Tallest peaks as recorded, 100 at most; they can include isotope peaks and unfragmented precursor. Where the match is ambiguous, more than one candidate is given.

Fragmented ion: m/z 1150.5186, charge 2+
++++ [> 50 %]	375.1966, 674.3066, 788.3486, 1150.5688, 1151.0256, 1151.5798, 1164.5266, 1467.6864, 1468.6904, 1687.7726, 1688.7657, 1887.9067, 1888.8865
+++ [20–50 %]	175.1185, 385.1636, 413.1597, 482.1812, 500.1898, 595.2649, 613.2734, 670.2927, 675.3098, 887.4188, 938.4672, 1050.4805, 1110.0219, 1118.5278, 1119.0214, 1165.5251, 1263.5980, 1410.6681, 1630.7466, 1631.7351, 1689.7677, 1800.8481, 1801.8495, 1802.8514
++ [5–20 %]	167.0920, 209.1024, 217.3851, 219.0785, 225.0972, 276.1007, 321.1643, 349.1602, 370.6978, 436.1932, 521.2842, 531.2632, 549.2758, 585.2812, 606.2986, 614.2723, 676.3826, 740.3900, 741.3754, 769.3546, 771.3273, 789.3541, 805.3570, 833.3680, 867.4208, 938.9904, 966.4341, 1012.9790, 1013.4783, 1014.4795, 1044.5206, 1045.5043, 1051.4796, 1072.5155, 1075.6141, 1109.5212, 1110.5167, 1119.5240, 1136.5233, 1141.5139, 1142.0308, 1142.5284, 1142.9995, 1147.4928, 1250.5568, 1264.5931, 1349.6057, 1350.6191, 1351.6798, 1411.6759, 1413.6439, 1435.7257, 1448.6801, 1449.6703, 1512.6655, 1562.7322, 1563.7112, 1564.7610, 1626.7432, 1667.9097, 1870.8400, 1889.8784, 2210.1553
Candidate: M(+15.99)AGHSLGYGFVNYVNPSDAER, fairly high, 90%
Modifications: oxidation on M1
Monoisotopic mass: 2299.0328 Da
Error: -4.4 ppm
Explained intensity: 70%
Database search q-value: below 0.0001
Species: Danio rerio
Residues whose order the peaks leave open: M1-A2, P16-D18, A19-E20
Labelled peaks:
ion	m/z
y1	175.1185
b2	219.0785
int(HS)	225.0972
b3	276.1007
b4-CH4SO	349.1602
y3	375.1966
a4	385.1636
b4	413.1597
b5-CH4SO	436.1932
b5-H2O	482.1812
b5	500.1898
b6-CH4SO	549.2758
a6	585.2812
b6-H2O	595.2649
b7-CH4SO	606.2986
b6	613.2734
b6 M+1	614.2723
b7	670.2927
y6	674.3066
y6 M+1	675.3098
y7-NH3	771.3273
y7	788.3486
y7 M+1	789.3541
b15-NH3++	805.3570
b8	833.3680
y8	887.4188
y18++	1012.9790
y18++ M+1	1013.4783
y9	1050.4805
y9 M+1	1051.4796
b11-CH4SO	1072.5155
b11-H2O	1118.5278
b11-H2O M+1	1119.5240
b11	1136.5233
prec-H2O++	1141.5139
prec-NH3++	1142.0308
prec-NH3++ M+1	1142.5284
y10-NH3	1147.4928
y10	1164.5266
y10 M+1	1165.5251
b12	1250.5568
y11	1263.5980
y11 M+1	1264.5931
y12	1410.6681
y12 M+1	1411.6759
b13	1413.6439
y13-H2O	1449.6703
y13	1467.6864
y13 M+1	1468.6904
b14	1512.6655
b15-CH4SO	1562.7322
b15	1626.7432
y14	1630.7466
y15	1687.7726
y15 M+1	1688.7657
y15 M+2	1689.7677
y16	1800.8481
y16 M+1	1801.8495
y16 M+2	1802.8514
y17-NH3	1870.8400
y17	1887.9067

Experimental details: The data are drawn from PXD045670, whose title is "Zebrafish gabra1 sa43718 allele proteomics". Sample species: Danio rerio. Recorded for this sample: material: whole brain homogenate. The digest was prepared with trypsin. Spectra were acquired on Q Exactive.